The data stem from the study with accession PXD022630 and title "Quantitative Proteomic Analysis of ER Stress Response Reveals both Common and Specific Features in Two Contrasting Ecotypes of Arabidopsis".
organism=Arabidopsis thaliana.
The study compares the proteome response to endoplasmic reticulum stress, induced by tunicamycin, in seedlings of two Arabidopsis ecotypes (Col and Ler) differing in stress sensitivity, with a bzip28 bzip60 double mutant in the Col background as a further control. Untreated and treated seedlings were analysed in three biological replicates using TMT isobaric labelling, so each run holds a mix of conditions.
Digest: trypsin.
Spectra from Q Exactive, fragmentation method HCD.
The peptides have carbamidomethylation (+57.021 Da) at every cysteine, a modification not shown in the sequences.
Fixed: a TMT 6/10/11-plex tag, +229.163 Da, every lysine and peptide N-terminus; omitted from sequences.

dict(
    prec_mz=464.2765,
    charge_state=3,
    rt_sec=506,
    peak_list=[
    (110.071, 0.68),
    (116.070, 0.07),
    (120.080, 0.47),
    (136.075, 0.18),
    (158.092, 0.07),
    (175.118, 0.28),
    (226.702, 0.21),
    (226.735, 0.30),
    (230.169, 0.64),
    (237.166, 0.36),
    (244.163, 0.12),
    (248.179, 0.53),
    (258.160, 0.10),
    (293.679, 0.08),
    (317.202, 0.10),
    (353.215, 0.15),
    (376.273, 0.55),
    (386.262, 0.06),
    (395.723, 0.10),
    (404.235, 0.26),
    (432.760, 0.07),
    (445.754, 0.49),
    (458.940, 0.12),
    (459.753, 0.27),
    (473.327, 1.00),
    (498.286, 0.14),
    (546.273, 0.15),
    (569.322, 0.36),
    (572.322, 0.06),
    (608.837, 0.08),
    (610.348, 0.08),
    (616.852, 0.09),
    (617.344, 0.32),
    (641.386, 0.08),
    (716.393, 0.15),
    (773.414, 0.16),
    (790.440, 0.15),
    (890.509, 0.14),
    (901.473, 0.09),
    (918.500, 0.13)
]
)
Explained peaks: 376.273 = y1 +K | 473.327 = y2 +P | 237.166 = y2 2+ | 258.160 = b2 2+ +RE | 293.679 = b3 2+ +A | 790.440 = b5 +FG | 395.723 = b5 2+ | 918.500 = b6 +Q | 459.753 = b6 2+ | 641.386 = y4-NH3 | 498.286 = b2-NH3 | 569.322 = b3-NH3 | 716.393 = b4-NH3 | 773.414 = b5-NH3 | 901.473 = b6-NH3 | 890.509 = a6 | 120.080 = immonium F | 230.169 = intact tag
Candidate: REAFGQPK
ID confidence: high, 99%
Runners-up: none
Modified residues: only the fixed ones
Calculated monoisotopic mass: 1389.8134 Da
Mass error: -4.1 ppm
Explained intensity: 53%
Species: Arabidopsis thaliana
Precursor neutral mass: 1389.808 Da